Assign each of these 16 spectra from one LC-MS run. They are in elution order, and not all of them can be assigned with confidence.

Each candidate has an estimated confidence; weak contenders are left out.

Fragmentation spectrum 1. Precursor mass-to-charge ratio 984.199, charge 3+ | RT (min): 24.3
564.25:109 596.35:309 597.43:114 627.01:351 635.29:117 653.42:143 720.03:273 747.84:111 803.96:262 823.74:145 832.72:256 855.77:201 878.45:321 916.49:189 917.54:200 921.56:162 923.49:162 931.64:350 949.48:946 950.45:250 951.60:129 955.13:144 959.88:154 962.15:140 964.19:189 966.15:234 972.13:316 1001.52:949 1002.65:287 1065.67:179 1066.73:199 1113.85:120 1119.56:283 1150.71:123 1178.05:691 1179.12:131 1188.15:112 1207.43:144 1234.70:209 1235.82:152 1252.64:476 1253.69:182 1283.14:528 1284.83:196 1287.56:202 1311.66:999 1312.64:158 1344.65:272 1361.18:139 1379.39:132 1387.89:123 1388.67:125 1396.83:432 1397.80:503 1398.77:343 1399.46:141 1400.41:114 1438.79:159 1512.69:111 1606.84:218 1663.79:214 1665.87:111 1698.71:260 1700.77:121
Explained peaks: y10 = 1252.64; y10^2+ = 627.01; y12 = 1438.79; y12^2+ = 720.03; y14 = 1606.84; y14^2+ = 803.96; y15 = 1663.79; y15^2+ = 832.72; y17^2+ = 916.49; y19^2+ = 1001.52; y21^2+ = 1065.67; y26^2+ = 1283.14; y26^3+ = 855.77; y27^2+ = 1311.66; b5 = 653.42; b8 = 878.45; b9 = 949.48; b11 = 1119.56; b13 = 1287.56; b14 = 1344.65; b16 = 1512.69; b18 = 1698.71; b21^2+ = 1113.85; b27^2+ = 1388.67; b5-18 = 635.29; b16-18^2+ = 747.84; y6 or b4 = 596.35; y24^2+ or b22^2+ = 1178.05; y25^2+ or y10-18 = 1234.70; b9 isotope = 950.45; y10 isotope = 1253.69
Hits: {"(+229.16)-VGPP(+15.99)GPAGAP(+15.99)GPAGPAGEP(+15.99)GK(+229.16)EGPPGLR": 0.55, "(+229.16)-VGPP(+15.99)GPAGAP(+15.99)GPAGPAGEPGK(+229.16)EGPP(+15.99)GLR": 0.05}
Positional isomers that this scan does not fully resolve.

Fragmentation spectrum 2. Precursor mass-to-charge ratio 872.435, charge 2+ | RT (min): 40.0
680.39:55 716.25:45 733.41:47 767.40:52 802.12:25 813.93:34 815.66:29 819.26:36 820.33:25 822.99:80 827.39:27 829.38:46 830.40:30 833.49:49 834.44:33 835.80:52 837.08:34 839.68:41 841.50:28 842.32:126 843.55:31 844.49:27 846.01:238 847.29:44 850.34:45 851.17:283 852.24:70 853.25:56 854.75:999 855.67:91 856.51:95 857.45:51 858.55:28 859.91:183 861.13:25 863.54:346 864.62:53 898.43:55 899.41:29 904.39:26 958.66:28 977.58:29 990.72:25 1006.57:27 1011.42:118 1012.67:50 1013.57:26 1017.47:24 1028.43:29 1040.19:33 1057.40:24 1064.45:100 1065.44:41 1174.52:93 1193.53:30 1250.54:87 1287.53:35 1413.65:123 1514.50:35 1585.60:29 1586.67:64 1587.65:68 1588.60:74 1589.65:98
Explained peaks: y6 = 733.41; y8 = 977.58; y9 = 1064.45; y10 = 1193.53; y11 = 1250.54; y12 = 1413.65; b4 = 680.39; b5 = 767.40; b6 = 898.43; b7 = 1011.42; b8 = 1174.52; b9 = 1287.53; y6-17 = 716.25; y7-17 = 829.38; parent-18^2+ = 863.54; y7-17 isotope = 830.40; b6 isotope = 899.41; y9 isotope = 1065.44
Hits: {"(+229.16)-TYGESMLYLD(-18.01)GQR": 0.80}

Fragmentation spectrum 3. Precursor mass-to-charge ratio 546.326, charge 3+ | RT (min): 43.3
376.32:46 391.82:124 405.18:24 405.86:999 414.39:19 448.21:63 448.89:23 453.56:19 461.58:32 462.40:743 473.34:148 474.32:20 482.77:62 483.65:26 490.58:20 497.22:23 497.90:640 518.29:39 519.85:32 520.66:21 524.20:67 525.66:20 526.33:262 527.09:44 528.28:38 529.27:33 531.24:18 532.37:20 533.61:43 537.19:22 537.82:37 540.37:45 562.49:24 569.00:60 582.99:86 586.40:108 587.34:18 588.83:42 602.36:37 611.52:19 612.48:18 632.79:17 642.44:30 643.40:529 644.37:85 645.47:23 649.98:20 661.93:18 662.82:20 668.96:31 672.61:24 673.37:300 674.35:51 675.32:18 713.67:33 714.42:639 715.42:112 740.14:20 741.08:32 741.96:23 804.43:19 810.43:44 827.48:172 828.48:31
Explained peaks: y1 = 376.32; y2 = 473.34; y3 = 586.40; y4 = 643.40; y5 = 714.42; y6 = 827.48; y7^2+ = 482.77; y11^2+ = 668.96; b4 = 602.36; b5 = 673.37; b6 = 810.43; b6^2+ = 405.86; b7^2+ = 462.40; b8^2+ = 497.90; b9^2+ = 526.33; b10^2+ or y9-18^2+ = 582.99; y2 isotope = 474.32; y3 isotope = 587.34; y4 isotope = 644.37; b5 isotope = 674.35; y5 isotope = 715.42; y6 isotope = 828.48
Hits: {"(+229.16)-APGFAHLAGLD(-18.01)K(+229.16)": 0.90}
Molecular formula: C71[13C]8H123N17[15N]2O18; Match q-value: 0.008; Source protein: NADH dehydrogenase [ubiquinone] iron-sulfur protein 2, mitochondrial (Ndufs2, Q91WD5); Species: Mus musculus

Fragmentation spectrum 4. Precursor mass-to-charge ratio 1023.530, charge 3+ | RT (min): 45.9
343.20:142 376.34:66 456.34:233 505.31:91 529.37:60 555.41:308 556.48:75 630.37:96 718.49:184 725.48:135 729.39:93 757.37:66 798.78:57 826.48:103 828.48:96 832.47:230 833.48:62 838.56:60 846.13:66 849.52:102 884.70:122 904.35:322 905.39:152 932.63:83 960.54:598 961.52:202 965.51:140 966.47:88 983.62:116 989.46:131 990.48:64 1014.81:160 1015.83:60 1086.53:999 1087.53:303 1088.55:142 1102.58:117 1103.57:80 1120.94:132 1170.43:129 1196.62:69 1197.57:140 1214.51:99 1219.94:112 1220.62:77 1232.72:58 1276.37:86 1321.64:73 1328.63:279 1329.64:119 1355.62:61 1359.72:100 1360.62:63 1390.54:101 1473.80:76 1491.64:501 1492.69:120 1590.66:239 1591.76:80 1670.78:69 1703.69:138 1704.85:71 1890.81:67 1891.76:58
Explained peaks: y6 = 630.37; y7 = 729.39; y8 = 828.48; y9 = 965.51; y10 = 1102.58; y12 = 1359.72; y16^2+ = 884.70; y24^2+ = 1355.62; b3 = 529.37; b4 = 757.37; b5 = 904.35; b12^2+ = 798.78; b15^2+ = 983.62; b17^2+ = 1120.94; b18^2+ = 1170.43; b19^2+ = 1219.94; b20^2+ = 1276.37; b22^2+ = 1390.54; y11-17 = 1214.51; b13-18^2+ = 846.13; a6 = 989.46; a7 = 1086.53; b5 isotope = 905.39; y9 isotope = 966.47; y10 isotope = 1103.57; y12 isotope = 1360.62
Hits: {"(+229.16)-EAVC(+125.05)FIPGEGHTLQEHHVVLVEGGR at M+1": 0.90, "(+229.16)-EAVC(+125.05)FIPGEGHTLQ(+0.98)EHHVVLVEGGR": 0.10}
The extra dalton could be deamidation or an isotope peak.
Molecular formula: C133[13C]4H212N37[15N]O40S; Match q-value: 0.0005; Source protein: Small ribosomal subunit protein uS12m (Mrps12, O35680); Species: Mus musculus

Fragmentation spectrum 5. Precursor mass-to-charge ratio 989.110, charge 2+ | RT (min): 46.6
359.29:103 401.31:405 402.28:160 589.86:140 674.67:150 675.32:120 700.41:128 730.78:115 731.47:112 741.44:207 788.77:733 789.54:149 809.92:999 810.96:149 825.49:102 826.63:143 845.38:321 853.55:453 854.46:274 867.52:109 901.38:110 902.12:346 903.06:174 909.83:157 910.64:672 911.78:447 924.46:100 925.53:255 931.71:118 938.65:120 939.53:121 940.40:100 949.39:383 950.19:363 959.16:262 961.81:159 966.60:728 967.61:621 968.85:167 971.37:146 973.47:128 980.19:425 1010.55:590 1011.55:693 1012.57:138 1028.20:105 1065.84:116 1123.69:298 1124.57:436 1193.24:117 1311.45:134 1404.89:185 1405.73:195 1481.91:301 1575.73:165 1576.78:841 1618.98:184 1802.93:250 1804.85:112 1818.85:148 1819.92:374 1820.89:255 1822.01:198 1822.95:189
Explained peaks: y3 = 401.31; y6 = 700.41; y9 = 1011.55; y10 = 1124.57; y11 = 1481.91; y11^2+ = 741.44; y12 = 1618.98; y12^2+ = 809.92; b1 = 359.29; b3 = 853.55; b4 = 966.60; b6^2+ = 589.86; b9^2+ = 731.47; b10 = 1576.78; b11^2+ = 845.38; b12 = 1802.93; b12^2+ = 902.12; a3 = 825.49; a4 = 938.65; parent-18^2+ = 980.19; b3 isotope = 854.46; y9 isotope = 1012.57
Hits: {"(+229.16)-EHK(+229.16)LPN(+0.98)VALDLLR": 0.90}
Molecular formula: C84[13C]8H155N21[15N]2O24; Source protein: Myb-binding protein 1A (Mybbp1a, Q7TPV4); Species: Mus musculus

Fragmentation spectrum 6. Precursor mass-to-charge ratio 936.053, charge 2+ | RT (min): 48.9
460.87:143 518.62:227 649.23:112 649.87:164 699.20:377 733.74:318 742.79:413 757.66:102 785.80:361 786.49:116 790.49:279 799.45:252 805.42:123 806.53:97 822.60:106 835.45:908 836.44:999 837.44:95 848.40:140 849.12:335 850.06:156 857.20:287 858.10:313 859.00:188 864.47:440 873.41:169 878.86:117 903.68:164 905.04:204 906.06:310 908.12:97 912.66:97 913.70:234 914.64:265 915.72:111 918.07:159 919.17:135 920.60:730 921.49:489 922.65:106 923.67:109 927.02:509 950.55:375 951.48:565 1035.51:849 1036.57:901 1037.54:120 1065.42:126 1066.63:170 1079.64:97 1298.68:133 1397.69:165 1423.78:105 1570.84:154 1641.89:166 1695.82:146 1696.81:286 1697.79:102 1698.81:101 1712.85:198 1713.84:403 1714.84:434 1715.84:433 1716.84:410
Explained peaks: y7 = 835.45; y8 = 950.55; y9 = 1065.42; y11^2+ = 785.80; b3 = 805.42; b4 = 920.60; b5 = 1035.51; b8^2+ = 699.20; b11 = 1695.82; b4-17 = 903.68; b4 isotope = 921.49
Hits: {"(+229.16)-AFK(+229.16)DDYVVSLVR at M+1": 0.99}
Molecular formula: C81[13C]8H142N18[15N]2O23; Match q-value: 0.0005; Source protein: Large ribosomal subunit protein mL39 (Mrpl39, Q9JKF7); Species: Mus musculus

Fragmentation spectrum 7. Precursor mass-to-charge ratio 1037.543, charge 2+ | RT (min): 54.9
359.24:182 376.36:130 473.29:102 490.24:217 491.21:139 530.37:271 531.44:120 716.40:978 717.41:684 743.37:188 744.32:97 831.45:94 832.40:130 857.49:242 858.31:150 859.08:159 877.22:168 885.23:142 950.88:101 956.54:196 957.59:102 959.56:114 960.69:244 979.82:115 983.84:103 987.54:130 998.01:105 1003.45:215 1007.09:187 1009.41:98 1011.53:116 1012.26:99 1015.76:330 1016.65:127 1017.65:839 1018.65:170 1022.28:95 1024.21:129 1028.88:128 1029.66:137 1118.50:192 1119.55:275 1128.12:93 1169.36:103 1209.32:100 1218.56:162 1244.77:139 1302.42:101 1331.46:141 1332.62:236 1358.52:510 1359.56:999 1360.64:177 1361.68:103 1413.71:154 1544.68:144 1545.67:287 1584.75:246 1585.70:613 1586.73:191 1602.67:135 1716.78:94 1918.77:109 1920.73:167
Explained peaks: y1 = 376.36; y2 = 473.29; y3 = 530.37; y5 = 716.40; y6 = 831.45; y7 = 1017.65; y8 = 1118.50; b1 = 359.24; b2 = 490.24; b5 = 743.37; b6 = 857.49; b7 = 956.54; b10 = 1358.52; b12 = 1544.68; y11-17 = 1413.71; y13 or b13-17 = 1584.75; y3 isotope = 531.44; b5 isotope = 744.32; b6 isotope = 858.31; b7 isotope = 957.59; y7 isotope = 1018.65
Hits: {"(+229.16)-Q(+0.98)MPGVNVTWDGEGPK(+229.16)": 0.98}
Molecular formula: C86[13C]8H146N20[15N]2O28S; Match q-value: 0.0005; Source protein: Pyruvate dehydrogenase protein X component, mitochondrial (Pdhx, Q8BKZ9); Species: Mus musculus

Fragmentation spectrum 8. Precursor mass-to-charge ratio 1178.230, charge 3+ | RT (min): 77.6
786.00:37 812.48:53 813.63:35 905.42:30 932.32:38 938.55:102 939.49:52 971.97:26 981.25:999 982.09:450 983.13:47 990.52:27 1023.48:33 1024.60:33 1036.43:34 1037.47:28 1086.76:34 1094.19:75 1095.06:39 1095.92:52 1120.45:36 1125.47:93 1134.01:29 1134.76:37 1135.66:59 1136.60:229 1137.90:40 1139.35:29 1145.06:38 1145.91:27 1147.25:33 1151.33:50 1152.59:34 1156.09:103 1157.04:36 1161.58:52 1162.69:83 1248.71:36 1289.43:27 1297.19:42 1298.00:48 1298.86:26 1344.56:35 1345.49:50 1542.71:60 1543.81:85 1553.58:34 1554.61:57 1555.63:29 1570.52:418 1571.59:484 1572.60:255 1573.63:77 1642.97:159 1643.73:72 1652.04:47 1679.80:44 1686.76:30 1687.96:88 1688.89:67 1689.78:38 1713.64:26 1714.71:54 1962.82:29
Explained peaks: -
Hits: unknown

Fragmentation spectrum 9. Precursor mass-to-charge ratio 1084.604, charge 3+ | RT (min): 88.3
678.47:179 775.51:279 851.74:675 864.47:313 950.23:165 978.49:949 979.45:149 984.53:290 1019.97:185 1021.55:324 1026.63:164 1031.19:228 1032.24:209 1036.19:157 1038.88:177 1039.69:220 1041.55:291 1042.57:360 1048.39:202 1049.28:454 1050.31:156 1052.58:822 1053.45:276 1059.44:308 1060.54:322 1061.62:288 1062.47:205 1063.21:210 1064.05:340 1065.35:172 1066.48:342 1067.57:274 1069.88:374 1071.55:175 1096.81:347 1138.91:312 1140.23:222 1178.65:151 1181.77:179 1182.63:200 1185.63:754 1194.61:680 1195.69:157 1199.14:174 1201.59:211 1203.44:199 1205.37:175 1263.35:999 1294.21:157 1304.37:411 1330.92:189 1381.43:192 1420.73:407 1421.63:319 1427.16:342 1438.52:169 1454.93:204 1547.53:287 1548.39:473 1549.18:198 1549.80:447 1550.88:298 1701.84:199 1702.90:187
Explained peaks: y6 = 1059.44; y10 = 1701.84; y10^2+ = 851.74; y14^2+ = 1194.61; y17^2+ = 1330.92; y18^2+ = 1381.43; y19^2+ = 1454.93; b6 = 864.47; b10 = 1549.80; b10^2+ = 775.51; b14^2+ = 1096.81; b19^2+ = 1438.52; y6-18 = 1041.55; b8-17 = 1060.54; b10 isotope = 1550.88; y10 isotope = 1702.90
Hits: {"(+229.16)-IFTTGDVNK(+229.16)DGK(+229.16)LDFEEFMK(+229.16) at M+1": 0.60}

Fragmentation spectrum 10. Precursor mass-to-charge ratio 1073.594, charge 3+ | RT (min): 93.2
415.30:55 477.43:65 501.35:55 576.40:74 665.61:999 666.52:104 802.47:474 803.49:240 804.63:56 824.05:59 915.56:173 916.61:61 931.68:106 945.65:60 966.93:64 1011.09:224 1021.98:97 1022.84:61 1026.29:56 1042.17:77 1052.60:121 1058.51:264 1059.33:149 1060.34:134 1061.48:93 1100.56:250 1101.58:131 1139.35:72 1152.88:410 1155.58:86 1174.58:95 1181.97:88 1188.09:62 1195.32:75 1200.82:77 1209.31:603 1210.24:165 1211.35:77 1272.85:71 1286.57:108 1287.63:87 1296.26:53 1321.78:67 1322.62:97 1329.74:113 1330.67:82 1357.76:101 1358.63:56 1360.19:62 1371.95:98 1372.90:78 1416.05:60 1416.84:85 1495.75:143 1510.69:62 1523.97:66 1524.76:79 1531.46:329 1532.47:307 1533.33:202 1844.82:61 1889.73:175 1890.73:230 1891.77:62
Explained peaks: -
Hits: unknown

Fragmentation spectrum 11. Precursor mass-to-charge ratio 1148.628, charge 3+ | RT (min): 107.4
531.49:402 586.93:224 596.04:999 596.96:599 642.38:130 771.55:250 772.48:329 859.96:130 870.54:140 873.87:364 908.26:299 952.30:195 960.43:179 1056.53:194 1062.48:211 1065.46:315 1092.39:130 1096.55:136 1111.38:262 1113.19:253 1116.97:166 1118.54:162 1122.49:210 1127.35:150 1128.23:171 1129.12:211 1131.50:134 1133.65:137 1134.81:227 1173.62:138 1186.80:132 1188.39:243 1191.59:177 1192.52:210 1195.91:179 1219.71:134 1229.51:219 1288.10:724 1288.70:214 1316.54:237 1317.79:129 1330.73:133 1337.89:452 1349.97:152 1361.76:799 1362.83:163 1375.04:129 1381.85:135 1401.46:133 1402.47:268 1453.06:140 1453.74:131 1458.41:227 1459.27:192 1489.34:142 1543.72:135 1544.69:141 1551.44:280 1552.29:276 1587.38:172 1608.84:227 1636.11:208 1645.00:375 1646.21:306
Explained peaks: -
Hits: no reliable match

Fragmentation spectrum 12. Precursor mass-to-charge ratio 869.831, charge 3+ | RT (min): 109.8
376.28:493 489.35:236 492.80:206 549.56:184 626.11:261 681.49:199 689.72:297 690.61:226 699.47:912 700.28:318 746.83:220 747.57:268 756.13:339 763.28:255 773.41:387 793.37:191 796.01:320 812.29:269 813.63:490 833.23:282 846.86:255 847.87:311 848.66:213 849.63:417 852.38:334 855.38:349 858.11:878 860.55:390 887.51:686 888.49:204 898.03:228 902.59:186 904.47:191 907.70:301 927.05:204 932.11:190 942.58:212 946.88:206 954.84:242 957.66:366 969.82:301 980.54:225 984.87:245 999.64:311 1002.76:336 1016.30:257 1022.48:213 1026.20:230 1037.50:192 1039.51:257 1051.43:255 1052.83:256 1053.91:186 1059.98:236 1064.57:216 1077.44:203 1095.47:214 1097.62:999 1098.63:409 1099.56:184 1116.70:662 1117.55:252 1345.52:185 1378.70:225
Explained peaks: y1 = 376.28; y2 = 489.35; y4 = 699.47; y5 = 813.63; y7 = 999.64; y12^2+ = 756.13; b5 = 773.41; b6 = 887.51; b8 = 1097.62; b11 = 1378.70; b15^2+ = 898.03; b18^2+ = 1059.98; b19^2+ = 1116.70; b13-18^2+ = 796.01; b14-18^2+ or y14^2+ = 860.55; y4 isotope = 700.28; b6 isotope = 888.49; b8 isotope = 1098.63
Hits: {"(+229.16)-N(+0.98)EVSLNPLPLATEEGNPLLK(+229.16)": 0.75, "(+229.16)-NEVSLN(+0.98)PLPLATEEGNPLLK(+229.16)": 0.20}
Positional isomers that this scan does not fully resolve.
Source protein: Neutral amino acid transporter B(0) (Slc1a5, P51912); Species: Mus musculus

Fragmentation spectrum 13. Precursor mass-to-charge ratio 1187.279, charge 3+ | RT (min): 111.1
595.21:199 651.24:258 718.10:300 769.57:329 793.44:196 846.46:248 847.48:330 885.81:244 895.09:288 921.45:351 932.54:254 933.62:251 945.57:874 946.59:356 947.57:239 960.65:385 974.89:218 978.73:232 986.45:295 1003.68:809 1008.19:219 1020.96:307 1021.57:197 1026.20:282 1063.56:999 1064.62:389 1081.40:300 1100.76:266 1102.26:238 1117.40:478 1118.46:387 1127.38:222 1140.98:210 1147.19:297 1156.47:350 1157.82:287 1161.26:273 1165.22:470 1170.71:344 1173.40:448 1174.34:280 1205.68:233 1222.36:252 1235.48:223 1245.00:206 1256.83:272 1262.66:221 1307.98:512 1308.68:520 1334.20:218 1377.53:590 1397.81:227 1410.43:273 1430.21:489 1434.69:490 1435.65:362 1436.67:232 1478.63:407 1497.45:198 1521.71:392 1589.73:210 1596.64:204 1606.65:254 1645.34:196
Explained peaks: y8 = 1003.68; y9 = 1117.40; y11 = 1377.53; y12 = 1434.69; y23^2+ = 1307.98; b5 = 846.46; b6 = 945.57; b7 = 1173.40; b14^2+ = 921.45; b19^2+ = 1165.22; y8-17 = 986.45; b6 isotope = 946.59; y9 isotope = 1118.46; b7 isotope = 1174.34; y12 isotope = 1435.65
Hits: {"(+229.16)-EFVQLVC(+125.05)PDAGQQAGQVGFLNPNGSSQGK(+229.16) at M+1": 0.60, "(+229.16)-EFVQLVC(+125.05)PDAGQ(+0.98)QAGQVGFLNPNGSSQGK(+229.16)": 0.10, "(+229.16)-EFVQ(+0.98)LVC(+125.05)PDAGQQAGQVGFLNPNGSSQGK(+229.16)": 0.05, "(+229.16)-EFVQLVC(+125.05)PDAGQQ(+0.98)AGQVGFLNPNGSSQGK(+229.16)": 0.05}
Source protein: Nuclear factor 1 A-type (Nfia, Q02780); Species: Mus musculus

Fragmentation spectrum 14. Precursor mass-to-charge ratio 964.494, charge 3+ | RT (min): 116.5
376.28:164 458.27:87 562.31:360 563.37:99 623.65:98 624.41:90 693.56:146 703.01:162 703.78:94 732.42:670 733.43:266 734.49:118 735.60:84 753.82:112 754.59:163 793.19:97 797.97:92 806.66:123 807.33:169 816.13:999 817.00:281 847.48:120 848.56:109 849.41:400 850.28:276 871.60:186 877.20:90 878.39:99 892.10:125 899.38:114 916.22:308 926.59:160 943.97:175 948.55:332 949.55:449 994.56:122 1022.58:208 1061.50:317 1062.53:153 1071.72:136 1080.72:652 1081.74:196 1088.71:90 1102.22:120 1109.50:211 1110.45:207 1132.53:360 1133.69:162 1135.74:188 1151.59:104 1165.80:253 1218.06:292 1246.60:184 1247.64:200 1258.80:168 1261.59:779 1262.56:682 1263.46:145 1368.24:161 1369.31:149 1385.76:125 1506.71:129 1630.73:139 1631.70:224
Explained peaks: y1 = 376.28; y2 = 562.31; y4 = 732.42; y5 = 847.48; y6 = 994.56; y7 = 1109.50; y8 = 1246.60; y10^2+ = 703.01; y12 = 1630.73; y12^2+ = 816.13; y14^2+ = 916.22; y19^2+ = 1218.06; b2 = 458.27; b5 = 849.41; b6 = 948.55; b7 = 1061.50; b8 = 1132.53; b9 = 1261.59; b14^2+ = 892.10; b15^2+ = 949.55; b17^2+ = 1080.72; b19^2+ = 1165.80; b20^2+ = 1258.80; y2 isotope = 563.37; y4 isotope = 733.43; b5 isotope = 850.28; b7 isotope = 1062.53; b8 isotope = 1133.69; b9 isotope = 1262.56
Hits: {"(+229.16)-IDFEDVIAEPEGTHS(+27.99)FDGIWK(+229.16)": 0.90}
Molecular formula: C127[13C]8H197N27[15N]2O41; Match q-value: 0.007; Source protein: Caveolin-1 (Cav1, P49817); Species: Mus musculus

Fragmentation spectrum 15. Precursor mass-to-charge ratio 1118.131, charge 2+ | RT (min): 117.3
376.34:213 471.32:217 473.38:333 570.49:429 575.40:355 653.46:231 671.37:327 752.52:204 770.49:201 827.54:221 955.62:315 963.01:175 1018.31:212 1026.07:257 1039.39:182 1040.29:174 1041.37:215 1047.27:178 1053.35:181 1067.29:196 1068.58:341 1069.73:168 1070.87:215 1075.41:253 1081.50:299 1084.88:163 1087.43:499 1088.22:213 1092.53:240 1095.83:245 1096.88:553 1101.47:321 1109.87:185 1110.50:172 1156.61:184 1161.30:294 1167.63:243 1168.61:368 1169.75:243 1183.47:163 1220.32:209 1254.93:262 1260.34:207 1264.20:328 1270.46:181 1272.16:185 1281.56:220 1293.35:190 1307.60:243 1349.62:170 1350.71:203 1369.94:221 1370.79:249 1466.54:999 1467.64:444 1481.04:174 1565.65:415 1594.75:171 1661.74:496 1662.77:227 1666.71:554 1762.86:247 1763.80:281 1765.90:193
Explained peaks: y1 = 376.34; y2 = 473.38; y7 = 1041.37
Hits: {"(+229.16)-IIADIFQYTAQHMPK(+229.16) at M+1": 0.30, "(+229.16)-SASSTK(+229.16)SSSTDPPAPK(+229.16)": 0.05}
The evidence is split between these peptides.

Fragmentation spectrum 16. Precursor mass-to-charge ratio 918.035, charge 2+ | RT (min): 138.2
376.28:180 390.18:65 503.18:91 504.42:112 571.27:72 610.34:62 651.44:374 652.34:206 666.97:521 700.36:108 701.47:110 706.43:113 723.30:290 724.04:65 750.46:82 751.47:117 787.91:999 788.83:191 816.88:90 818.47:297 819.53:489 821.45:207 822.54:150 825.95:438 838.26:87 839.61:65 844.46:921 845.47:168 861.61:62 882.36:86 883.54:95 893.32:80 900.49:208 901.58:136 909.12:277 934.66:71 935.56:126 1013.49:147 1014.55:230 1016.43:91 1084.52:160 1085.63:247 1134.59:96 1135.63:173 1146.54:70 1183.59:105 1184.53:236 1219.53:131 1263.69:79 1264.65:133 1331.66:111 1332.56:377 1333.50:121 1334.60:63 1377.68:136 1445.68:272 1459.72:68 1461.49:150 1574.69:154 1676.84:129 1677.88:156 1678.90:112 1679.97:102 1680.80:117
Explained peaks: y1 = 376.28; y2 = 504.42; y3 = 651.44; y4 = 750.46; y5 = 821.45; y6 = 934.66; y8 = 1134.59; y9 = 1263.69; b2 = 571.27; b3 = 700.36; b5 = 900.49; b6 = 1013.49; b7 = 1084.52; b8 = 1183.59; b5-18 = 882.36; y3 isotope = 652.34; b5 isotope = 901.58
Hits: {"(+229.16)-C(+125.05)IESLIAVFQK(+229.16) at M+1": 0.95}
Molecular formula: C79[13C]8H142N16[15N]2O22S; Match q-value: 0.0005; Source protein: Protein S100-A11 (S100a11, P50543); Species: Mus musculus

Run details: Species sampled: Mus musculus. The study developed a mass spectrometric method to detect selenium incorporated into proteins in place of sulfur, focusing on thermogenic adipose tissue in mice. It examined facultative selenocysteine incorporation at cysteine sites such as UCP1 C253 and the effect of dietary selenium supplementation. Cleaved with trypsin. For these measurements the instrument was LTQ Orbitrap Velos and fragmentation was done by CID. Fragment masses are of low resolution, good to about 0.5 m/z.